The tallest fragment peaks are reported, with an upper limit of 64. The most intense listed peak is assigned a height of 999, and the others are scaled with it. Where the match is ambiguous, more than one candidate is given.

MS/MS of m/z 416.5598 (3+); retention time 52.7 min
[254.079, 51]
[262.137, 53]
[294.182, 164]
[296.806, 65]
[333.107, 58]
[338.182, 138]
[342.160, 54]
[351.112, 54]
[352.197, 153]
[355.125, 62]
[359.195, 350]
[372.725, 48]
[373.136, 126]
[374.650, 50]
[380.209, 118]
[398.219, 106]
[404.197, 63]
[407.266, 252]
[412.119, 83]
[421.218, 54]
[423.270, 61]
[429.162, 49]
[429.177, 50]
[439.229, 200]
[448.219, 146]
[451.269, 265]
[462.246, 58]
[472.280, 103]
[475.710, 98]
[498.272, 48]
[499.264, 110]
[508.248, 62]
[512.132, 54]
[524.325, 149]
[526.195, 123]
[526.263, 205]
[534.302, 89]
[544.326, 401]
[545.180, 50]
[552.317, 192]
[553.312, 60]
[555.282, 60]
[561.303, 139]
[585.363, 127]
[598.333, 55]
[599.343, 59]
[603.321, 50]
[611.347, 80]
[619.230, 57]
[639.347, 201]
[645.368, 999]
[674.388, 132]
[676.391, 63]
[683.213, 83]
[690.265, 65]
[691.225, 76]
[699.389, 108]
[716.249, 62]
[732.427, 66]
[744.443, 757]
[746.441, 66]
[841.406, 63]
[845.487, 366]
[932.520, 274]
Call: LDSSTVTHLFK (prob. 99%)
Chemical formula: C56H90N14O18
Precursor error: +1.5 ppm
Explained intensity: 49%
Backbone bonds with an ion: 7 of 10
Protein match: Proteasome subunit alpha type-6 (PSMA6, P60900)
Protein positions: 61-71
Species: Homo sapiens
Measured neutral mass: 1246.658 Da
Termini: one end was not made by the enzyme
Order not fixed by the main ion series: L1-S3, F10-K11
Labelled peaks:
y2 +FK	294.18
y3 +L	407.27
y4 +H	544.33
y5 +T	645.37
y6 +V	744.44
y6^2+	372.73
y7 +T	845.49
y8 +S	932.52
b8	841.41
int VTH	338.18
int THL	352.20
int HLF	398.22
int TVTH	439.23
int VTHL	451.27
int THLF	499.26

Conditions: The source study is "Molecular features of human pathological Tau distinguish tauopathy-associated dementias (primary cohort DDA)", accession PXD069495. Organism: Homo sapiens. Sample conditions: material: cerebral cortex; clinical group: chronic traumatic encephalopathy; extract: sarkosyl-insoluble fraction. The enzyme used for digestion was trypsin. Spectra were acquired on timsTOF Pro.